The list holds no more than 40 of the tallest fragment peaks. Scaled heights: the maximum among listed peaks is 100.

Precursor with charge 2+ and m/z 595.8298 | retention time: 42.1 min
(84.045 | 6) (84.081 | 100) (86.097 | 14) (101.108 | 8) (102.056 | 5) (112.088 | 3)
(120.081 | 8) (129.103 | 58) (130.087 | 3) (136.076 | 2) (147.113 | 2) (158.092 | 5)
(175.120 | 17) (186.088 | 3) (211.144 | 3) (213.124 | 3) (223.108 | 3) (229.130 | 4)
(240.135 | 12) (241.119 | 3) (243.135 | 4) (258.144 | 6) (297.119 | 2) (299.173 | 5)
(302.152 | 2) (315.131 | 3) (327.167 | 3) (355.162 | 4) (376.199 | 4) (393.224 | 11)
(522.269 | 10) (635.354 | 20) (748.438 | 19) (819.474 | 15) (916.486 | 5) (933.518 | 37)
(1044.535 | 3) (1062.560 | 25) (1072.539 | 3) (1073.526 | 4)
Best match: KENALLEFAR
ID confidence: 0.99
Modified residues: none | Formula: C53H87N15O16 | Calculated mass: 1189.6455 Da | Explained intensity: 80% | Bonds covered: 8 of 9 | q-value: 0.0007 | Order taken from the database: F8-A9
Assignments:
  84.05 imm. E-H2O
  84.08 imm. K-NH3
  86.10 imm. L/I
  101.11 a1
  102.06 imm. E
  112.09 imm. R-NH3
  120.08 imm. F
  158.09 y1-NH3
  175.12 y1
  186.09 internal-NA
  229.13 y2-NH3
  240.14 b2-H2O
  241.12 b2-NH3
  243.14 internal-LE
  258.14 b2
  297.12 internal-ENA-H2O
  299.17 internal-NAL
  315.13 internal-ENA
  355.16 b3-NH3
  376.20 y3-NH3
  393.22 y3
  522.27 y4
  635.35 y5
  748.44 y6
  819.47 y7
  916.49 y8-NH3
  933.52 y8
  1062.56 y9

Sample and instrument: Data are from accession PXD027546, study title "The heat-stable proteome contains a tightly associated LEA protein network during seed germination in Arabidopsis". Organism(s): Arabidopsis thaliana. Sample details: strain: Col-0; genotype: wild type; extract: heat-stable protein fraction. enzyme=trypsin. Instrument = Q Exactive HF; fragmentation = HCD.